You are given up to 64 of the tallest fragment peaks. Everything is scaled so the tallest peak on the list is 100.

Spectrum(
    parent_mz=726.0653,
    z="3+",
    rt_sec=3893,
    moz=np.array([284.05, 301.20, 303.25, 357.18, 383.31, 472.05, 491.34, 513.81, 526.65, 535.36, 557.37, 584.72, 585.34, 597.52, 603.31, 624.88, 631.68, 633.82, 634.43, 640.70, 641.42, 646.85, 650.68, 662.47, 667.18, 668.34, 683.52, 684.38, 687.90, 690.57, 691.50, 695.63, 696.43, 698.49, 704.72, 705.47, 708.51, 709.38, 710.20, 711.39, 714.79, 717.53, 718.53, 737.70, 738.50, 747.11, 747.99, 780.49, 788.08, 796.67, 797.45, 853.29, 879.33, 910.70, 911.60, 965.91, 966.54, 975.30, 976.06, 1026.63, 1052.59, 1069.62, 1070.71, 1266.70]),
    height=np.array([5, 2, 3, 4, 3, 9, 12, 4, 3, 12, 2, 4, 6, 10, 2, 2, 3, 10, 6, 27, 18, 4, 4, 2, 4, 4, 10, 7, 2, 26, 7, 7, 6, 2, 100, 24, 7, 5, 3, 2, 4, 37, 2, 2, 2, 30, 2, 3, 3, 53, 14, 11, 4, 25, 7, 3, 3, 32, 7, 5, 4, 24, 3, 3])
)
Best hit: NLEDIVIVSPDHGGVTRARK (confidence 99%)
PTMs: none | Molecular formula: C93H158N30O30 | Precursor mass error: -0.9 ppm | Backbone bonds with an ion: 10 of 19 | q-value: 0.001 | Protein's organism: Bacillus subtilis | Precursor neutral mass: 2175.174 Da
Peak assignments:
303.25: y2
491.34: y9^2
597.52: y11^2
640.70: y12^2
690.57: y13^2
747.11: y14^2
796.67: y15^2
853.29: y16^2
910.70: y17^2
975.30: y18^2
357.18: b3
472.05: b4
585.34: b5
780.49: b7-NH3

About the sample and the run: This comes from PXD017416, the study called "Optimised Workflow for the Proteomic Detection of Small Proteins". This sample is of Bacillus subtilis subsp. subtilis str. 168 origin. Sample conditions: strain: 168 trp+; material: cells; extract: Lys-C digest; method: LTQ Orbitrap Elite, CID. Fragmentation used: CID. MS2 resolution: low (0.5 m/z tolerance).